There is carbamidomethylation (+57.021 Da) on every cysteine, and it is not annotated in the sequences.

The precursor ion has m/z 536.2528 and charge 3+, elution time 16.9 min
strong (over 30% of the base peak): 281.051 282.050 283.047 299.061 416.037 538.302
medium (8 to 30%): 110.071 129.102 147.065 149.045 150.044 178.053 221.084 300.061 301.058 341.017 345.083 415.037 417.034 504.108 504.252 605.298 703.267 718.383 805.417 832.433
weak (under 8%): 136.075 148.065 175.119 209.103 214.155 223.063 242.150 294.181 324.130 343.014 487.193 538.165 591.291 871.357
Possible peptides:
1. HADYTDVSLTQNSR (0.99)
PTMs: none
Calculated monoisotopic mass: 1605.7383 Da
Precursor error: -1.1 ppm
Bonds covered: 9 of 13
Ion assignments: 110.07 [imm H], 136.08 [imm Y], 175.12 [y1], 209.10 [b2], 324.13 [b3], 487.19 [b4], 504.25 [y4], 605.30 [y5], 703.27 [b6], 718.38 [y6], 805.42 [y7], 871.36 [b8-H2O]

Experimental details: Proteolytic enzyme: trypsin. Tandem mass spectra were obtained on Orbitrap Astral.